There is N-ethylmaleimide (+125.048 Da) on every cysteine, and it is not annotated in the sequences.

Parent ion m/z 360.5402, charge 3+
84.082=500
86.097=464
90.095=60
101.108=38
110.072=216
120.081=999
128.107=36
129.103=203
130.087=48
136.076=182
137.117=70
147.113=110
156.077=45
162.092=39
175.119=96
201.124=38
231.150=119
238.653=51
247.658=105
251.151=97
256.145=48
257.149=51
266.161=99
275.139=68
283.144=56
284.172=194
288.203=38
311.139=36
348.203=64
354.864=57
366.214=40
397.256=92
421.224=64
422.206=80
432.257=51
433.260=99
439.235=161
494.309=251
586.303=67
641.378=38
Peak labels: y1 (147.113), y2 (284.172), y3 (397.256), y4 (494.309), y4^2 (247.658), y5 (641.378), b3 (439.235), b4 (586.303), y1-H2O (129.103), y1-NH3 (130.087), y2-H2O (266.161), b2-NH3 (275.139), b3-H2O (421.224), b3-NH3 (422.206), a1 (101.108), precursor-NH3^3 (354.864), internal LH (251.151), internal YF-CO (283.144), internal YF (311.139), internal PLH (348.203), imm. K-NH3 (84.082), imm. L/I (86.097), imm. H (110.072), imm. F (120.081), imm. Y (136.076)
Interpretation: KYFFPLHK
Conf.: firm, 99%
Competing matches: none
Calculated mass: 1078.5964 Da | Precursor mass error: +2.2 ppm | Intensity explained: 83% | Order taken from the database: K1-F3

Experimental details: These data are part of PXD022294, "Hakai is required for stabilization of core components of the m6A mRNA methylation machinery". Taxonomy: Drosophila melanogaster. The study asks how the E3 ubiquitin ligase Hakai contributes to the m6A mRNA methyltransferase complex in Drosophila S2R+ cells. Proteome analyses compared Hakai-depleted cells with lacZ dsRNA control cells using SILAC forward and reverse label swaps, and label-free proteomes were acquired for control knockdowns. Sample conditions: strain: S2R+; material: cells; silac mix: Hakai knockdown (heavy) vs lacZ control knockdown (light), forward. Enzyme: trypsin. Instrument and fragmentation method: Q Exactive Plus, HCD.